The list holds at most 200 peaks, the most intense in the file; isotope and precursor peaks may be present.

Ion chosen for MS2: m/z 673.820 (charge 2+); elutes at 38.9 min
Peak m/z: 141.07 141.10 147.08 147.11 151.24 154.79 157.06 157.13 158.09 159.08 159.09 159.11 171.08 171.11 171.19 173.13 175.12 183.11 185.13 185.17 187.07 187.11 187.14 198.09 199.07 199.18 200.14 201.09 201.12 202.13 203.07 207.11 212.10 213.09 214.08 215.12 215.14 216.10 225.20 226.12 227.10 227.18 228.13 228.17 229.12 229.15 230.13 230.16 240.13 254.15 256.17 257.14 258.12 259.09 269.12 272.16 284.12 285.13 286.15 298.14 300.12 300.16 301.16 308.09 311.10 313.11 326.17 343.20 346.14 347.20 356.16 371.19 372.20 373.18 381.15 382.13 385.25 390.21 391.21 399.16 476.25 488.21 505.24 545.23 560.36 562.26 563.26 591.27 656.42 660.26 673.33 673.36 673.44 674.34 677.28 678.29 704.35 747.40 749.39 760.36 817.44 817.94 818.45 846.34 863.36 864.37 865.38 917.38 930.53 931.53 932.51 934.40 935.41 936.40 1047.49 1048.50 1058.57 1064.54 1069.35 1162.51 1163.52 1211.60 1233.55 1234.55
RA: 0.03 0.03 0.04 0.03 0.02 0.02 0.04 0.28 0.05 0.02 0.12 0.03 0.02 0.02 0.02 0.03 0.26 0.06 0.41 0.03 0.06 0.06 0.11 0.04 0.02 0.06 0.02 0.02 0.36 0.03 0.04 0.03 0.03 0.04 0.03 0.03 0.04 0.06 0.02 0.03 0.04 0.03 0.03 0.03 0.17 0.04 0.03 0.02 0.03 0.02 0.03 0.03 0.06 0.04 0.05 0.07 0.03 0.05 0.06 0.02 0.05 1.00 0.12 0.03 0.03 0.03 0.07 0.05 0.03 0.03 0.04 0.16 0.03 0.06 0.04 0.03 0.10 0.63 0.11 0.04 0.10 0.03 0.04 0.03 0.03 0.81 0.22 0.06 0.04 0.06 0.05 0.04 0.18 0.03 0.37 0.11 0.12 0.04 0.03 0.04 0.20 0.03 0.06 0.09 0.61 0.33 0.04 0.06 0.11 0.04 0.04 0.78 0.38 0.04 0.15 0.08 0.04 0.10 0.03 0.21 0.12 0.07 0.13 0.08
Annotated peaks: 157.13 [a(2)]; 158.09 [y(1)-NH3]; 159.09 [W immonium]; 175.12 [y(1)]; 185.13 [b(2)]; 187.07 [AD internal]; 198.09 [SQ-H2O internal]; 201.12 [DI-CO internal]; 202.13 [DI-CO internal iso1]; 203.07 [DS internal]; 216.10 [SQ internal]; 229.12 [DI internal]; 230.13 [AW-CO internal]; 258.12 [AW internal]; 272.16 [a(3)]; 286.15 [y(2)-NH3]; 300.16 [b(3)]; 301.16 [b(3) iso1]; 371.19 [ADIA internal]; 372.20 [y(3)-H2O]; 373.18 [y(3)-NH3]; 390.21 [y(3)]; 391.21 [y(3) iso1]; 488.21 [y(4)-NH3]; 505.24 [y(4)]; 545.23 [y(5)-NH3]; 562.26 [y(5)]; 563.26 [y(5) iso1]; 660.26 [y(6)-NH3]; 677.28 [y(6)]; 678.29 [y(6) iso1]; 846.34 [y(7)-NH3]; 863.36 [y(7)]; 864.37 [y(7) iso1]; 865.38 [y(7) iso2]; 917.38 [y(8)-NH3]; 934.40 [y(8)]; 935.41 [y(8) iso1]; 1047.49 [y(9)]; 1048.50 [y(9) iso1]; 1162.51 [y(10)]; 1163.52 [y(10) iso1]; 1233.55 [y(11)]; 1234.55 [y(11) iso1]
Hits: {"IADIAWDGDSQR": "99%"}
Modified residues: none
Elemental formula: C57H87N17O21
Bond coverage: 10 of 11
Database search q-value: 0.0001
Measured neutral mass: 1345.625 Da
Order not shown by the fragments: S10-Q11

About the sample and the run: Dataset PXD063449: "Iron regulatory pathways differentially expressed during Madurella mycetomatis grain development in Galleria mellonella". The sample originates from Madurella mycetomatis. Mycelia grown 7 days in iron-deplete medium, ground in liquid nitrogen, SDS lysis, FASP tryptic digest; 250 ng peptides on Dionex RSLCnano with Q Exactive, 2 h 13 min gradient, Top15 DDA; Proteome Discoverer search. Sample conditions: strain: MM55; material: mycelia; treatment: iron limitation; time: 7 days; medium: iron-deplete yeast nitrogen base with glucose and glutamine, pH 6.5; extract: SDS lysate, FASP tryptic digest. Peptides were generated by digestion with trypsin. Precursors were fragmented using HCD; instrument: Q Exactive.